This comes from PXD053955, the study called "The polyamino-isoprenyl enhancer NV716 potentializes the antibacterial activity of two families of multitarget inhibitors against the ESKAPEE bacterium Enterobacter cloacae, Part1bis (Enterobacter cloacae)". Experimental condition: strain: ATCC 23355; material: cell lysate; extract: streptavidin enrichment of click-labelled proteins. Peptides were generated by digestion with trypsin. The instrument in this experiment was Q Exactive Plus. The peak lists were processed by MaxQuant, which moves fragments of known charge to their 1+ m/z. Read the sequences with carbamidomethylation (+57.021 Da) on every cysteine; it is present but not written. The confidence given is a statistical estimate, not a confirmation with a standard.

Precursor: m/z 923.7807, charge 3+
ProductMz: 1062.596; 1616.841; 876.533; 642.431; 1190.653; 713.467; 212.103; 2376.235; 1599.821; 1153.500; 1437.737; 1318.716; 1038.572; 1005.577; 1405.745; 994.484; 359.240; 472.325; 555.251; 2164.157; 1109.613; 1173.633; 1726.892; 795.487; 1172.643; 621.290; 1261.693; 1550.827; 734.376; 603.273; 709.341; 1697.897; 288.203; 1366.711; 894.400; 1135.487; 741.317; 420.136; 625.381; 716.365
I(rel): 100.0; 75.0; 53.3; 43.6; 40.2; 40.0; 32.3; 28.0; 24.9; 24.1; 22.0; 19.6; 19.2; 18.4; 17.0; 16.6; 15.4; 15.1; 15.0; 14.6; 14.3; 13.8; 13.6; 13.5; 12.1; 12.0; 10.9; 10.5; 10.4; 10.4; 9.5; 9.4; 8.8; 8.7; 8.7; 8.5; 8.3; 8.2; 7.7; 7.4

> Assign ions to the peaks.
1062.596 is y10, 1616.841 is y16, 876.533 is y8, 642.431 is y6, 1190.653 is y11, 713.467 is y7, 212.103 is int PN, 1599.821 is y16-NH3, 1153.500 is b10, 1318.716 is y13, 1005.577 is y9, 1405.745 is y14, 359.240 is y3, 472.325 is y4, 555.251 is int PNSGAQ, 1173.633 is y11-NH3, 1726.892 is y17-H2O, 1172.643 is y11-H2O, 621.290 is b6, 1261.693 is y12, 734.376 is b7, 603.273 is b6-H2O, 288.203 is y2, 894.400 is b8, 1135.487 is b10-H2O, 420.136 is int CMQ, 716.365 is b7-H2O

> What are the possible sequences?
- LTGYDALCMQPNSGAQGEYAGLLAIR, very high